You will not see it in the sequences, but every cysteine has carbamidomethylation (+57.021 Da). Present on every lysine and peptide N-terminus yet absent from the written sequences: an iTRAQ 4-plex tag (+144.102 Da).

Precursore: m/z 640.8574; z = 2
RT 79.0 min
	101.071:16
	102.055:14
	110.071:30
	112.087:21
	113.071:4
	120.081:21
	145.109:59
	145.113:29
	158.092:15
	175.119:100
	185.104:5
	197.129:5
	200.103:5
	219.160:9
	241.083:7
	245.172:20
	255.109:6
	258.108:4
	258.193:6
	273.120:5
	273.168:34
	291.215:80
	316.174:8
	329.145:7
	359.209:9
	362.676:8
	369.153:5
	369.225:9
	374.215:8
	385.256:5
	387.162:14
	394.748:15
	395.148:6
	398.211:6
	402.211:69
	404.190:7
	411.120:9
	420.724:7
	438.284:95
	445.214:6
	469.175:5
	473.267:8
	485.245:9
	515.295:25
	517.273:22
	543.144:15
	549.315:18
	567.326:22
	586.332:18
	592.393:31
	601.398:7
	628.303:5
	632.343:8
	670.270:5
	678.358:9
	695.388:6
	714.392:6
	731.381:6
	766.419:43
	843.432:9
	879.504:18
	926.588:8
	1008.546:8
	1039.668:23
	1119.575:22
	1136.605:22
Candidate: QEIAQEFK
Estimated confidence: near certain, 99%
PTMs: only the fixed ones | Molecular formula: C52[13C]6H93N13[15N]2O17 | Calculated mass: 1279.7016 Da | Intensity explained: 53% | Bond coverage: 7 of 7 | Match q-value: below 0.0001 | Taxon: Mus musculus | Stretches of unproven order: none
Fragment assignments:
101.07 Q immonium
102.06 E immonium
120.08 F immonium
145.11 tag ion
200.10 AQ internal
245.17 a1
258.11 QE internal
273.17 b1
291.22 y1
329.15 AQE internal
374.22 a2
402.21 b2
438.28 y2
515.30 b3
549.32 y3-18
567.33 y3
586.33 b4
632.34 prec-17^2+
678.36 y4-17
695.39 y4
714.39 b5
766.42 y5
843.43 b6
879.50 y6
1008.55 y7

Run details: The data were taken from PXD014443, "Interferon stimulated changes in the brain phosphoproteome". Origin (species): Mus musculus. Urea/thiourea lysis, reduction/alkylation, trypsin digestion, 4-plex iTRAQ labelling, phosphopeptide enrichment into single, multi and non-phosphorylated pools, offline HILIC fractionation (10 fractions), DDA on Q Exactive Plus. Sample conditions: material: primary astrocytes; extract: singly phosphorylated peptides; fraction: 2. The digest was prepared with trypsin.